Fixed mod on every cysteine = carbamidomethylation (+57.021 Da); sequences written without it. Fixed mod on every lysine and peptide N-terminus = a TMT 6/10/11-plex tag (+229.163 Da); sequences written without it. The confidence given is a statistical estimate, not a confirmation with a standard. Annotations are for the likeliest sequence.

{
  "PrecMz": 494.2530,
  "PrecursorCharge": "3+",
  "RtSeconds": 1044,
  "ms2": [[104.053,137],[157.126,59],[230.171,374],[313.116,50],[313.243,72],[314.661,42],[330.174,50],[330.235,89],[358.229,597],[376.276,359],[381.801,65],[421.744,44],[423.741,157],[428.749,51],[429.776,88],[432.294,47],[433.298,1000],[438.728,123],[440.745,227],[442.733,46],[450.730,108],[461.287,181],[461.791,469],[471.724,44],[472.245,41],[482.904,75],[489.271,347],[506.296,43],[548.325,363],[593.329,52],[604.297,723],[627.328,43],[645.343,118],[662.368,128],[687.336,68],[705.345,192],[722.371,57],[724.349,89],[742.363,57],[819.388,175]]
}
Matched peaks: 376.28 y1 +K; 433.30 y2 +G; 548.33 y3 +D; 662.37 y4 +N; 358.23 b1 +Q; 489.27 b2 +M; 604.30 b3 +D; 705.35 b4 +T; 819.39 b5 +N; 645.34 y4-NH3; 472.25 b2-NH3; 687.34 b4-H2O; 330.24 a1; 104.05 M immonium; 230.17 intact tag
Match: QMDTNNDGK (very high)
Modifications: only the fixed ones; Molecular formula: C54[13C]8H103N15[15N]2O22S; Calculated mass: 1479.7393 Da; Bond coverage: 8 of 8; Observed mass: 1479.737 Da; Order not shown by the fragments: none

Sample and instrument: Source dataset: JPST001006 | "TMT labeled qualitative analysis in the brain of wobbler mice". Species sampled: Mus musculus. Sample details: material: brain; tmt mix: wobbler and wild type; fraction: 5. The proteins were cleaved with trypsin. Acquired on Q Exactive.